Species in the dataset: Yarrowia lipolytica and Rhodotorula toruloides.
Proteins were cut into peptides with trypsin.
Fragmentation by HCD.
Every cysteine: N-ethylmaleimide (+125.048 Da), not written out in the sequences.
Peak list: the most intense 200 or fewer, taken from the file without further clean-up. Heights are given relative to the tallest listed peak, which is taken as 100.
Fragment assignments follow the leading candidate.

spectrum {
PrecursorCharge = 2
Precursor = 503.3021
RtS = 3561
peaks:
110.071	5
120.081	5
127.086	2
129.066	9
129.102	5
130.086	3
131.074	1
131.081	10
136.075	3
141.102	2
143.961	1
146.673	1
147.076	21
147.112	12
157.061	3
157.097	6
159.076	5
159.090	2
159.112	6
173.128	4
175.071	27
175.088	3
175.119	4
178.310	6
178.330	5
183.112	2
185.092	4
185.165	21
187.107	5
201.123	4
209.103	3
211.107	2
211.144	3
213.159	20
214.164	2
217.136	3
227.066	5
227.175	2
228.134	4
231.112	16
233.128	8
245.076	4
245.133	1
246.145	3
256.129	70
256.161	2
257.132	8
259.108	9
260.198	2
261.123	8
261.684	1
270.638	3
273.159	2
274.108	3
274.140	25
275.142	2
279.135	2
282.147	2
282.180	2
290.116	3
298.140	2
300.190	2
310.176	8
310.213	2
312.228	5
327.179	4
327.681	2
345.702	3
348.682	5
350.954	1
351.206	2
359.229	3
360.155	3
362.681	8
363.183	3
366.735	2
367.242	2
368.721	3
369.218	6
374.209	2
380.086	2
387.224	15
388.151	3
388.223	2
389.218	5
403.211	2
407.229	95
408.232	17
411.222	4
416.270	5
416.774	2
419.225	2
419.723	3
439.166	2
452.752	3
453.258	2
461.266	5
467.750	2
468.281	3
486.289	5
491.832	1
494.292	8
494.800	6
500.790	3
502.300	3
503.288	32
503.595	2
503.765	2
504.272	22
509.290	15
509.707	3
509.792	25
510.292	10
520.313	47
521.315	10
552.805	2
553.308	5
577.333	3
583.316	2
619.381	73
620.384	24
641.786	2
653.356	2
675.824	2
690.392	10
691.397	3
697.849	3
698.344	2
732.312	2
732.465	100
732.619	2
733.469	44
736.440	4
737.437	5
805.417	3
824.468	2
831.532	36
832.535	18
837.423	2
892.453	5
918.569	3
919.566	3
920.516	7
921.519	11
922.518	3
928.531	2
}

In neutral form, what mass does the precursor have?
The m/z less the proton mass (1.00728), all multiplied by 2, is 1004.590 Da.

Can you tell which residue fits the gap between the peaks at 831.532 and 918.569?
The gap amounts to 87.037; the matching residue is serine (S) at residue mass 87.032.

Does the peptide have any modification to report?
No, none.

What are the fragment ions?
y6 = 732.465 | y3 = 407.229 | y5 = 619.381 | b3-H2O = 256.129 | y4 = 520.313 | y6 iso1 = 733.469 | y7 = 831.532 | b2 = 175.071 | b3 = 274.140 | y5 iso1 = 620.384 | a2 = 147.076 | internal VL-CO = 185.165 | internal VL = 213.159 | y7 iso1 = 832.535 | y3 iso1 = 408.232 | b4 = 387.224 | y1 = 147.112 | y4 iso1 = 521.315 | b3-H2O iso1 = 257.132 | internal PY = 261.123 | y2 = 310.176 | internal PY-CO = 233.128 | precursor-H2O²⁺ = 494.292 | internal SV-CO = 159.112 | y3-H2O = 389.218 | y7²⁺ = 416.270 | internal VLV = 312.228 | b5 = 486.289 | y1-H2O = 129.102 | internal SV = 187.107 | y1-NH3 = 130.086 | b2-H2O = 157.061 | Imm-Y = 136.075 | y8 = 918.569 | a4 = 359.229 | y8 iso1 = 919.566 | a3 = 246.145 | internal LP = 211.144 | b5-H2O = 468.281 | y4-H2O = 502.300 | internal LPY = 374.209 | internal SVL = 300.190 | y7²⁺ iso1 = 416.774 | y6²⁺ = 366.735 | b3 iso1 = 275.142 | internal VL iso1 = 214.164 | internal SVL-H2O = 282.180 | internal VLP = 310.213

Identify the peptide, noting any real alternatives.
SSVLVLPYK [near certain, 99%]

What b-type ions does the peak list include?
b2, b3, b4 and b5.

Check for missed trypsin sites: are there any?
No missed sites.